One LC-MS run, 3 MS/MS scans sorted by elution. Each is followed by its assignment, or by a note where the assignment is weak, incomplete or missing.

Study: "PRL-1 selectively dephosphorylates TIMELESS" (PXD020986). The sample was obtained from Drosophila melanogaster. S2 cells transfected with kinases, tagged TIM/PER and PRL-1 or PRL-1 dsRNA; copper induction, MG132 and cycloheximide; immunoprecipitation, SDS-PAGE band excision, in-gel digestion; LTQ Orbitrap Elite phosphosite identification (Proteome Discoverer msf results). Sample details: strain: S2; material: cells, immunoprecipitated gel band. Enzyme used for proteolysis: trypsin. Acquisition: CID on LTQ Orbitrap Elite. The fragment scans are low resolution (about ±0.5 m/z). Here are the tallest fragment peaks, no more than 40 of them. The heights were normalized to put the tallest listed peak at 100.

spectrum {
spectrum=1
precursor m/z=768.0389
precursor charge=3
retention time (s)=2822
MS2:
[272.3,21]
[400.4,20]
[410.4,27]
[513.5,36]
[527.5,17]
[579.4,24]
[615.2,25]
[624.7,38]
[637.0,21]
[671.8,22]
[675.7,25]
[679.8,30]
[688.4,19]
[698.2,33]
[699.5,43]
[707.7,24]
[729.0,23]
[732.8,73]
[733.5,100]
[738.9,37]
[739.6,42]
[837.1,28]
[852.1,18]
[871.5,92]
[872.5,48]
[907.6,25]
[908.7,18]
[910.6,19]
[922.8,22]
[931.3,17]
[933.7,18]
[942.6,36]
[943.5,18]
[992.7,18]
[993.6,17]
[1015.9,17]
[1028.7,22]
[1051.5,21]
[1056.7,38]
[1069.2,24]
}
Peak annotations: 272.3 = y2 +PR | 615.2 = y6 | 688.4 = y13²⁺ | 624.7 = y18³⁺ | 637.0 = b12²⁺ | 1015.9 = b20²⁺
Peptide call: TSQDVSPIVDMVDEGNAKGSPR (0.40); other (0.60)

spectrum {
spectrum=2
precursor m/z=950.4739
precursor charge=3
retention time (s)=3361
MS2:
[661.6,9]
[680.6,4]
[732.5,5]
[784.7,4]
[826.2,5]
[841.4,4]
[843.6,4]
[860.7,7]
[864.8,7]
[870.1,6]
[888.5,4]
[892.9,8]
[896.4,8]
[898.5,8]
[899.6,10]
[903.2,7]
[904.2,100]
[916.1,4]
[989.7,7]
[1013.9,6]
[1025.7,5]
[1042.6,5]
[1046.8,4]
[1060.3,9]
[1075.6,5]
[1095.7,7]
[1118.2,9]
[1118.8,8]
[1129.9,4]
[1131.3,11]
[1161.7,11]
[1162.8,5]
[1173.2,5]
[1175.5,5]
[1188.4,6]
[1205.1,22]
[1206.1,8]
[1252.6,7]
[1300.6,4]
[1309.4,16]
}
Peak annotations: 661.6 = y6 | 732.5 = y7 +A | 860.7 = y8 +Q | 989.7 = y9 +E | 1161.7 = y11 +TA | 784.7 = b7 | 1118.8 = b10 +YNG | 843.6 = y8-NH3 | 1162.8 = y11 M+1
Peptide call: KGDQILEYNGVDLSGVTAEQAANEISK (0.90)
Cleavages seen: 7 of 26; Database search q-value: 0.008; Order not shown by the fragments: K1-E7, Y8-G10, V11-V16, T17-A18, A22-K27

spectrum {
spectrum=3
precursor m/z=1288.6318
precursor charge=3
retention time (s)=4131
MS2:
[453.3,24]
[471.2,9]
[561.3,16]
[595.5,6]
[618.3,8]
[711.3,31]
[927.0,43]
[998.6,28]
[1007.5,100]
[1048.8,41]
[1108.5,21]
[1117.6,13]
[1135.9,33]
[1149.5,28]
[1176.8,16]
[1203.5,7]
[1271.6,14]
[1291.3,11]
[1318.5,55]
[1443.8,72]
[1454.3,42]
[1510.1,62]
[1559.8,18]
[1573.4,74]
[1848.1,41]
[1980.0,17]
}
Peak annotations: no assignments
Peptide call: no reliable match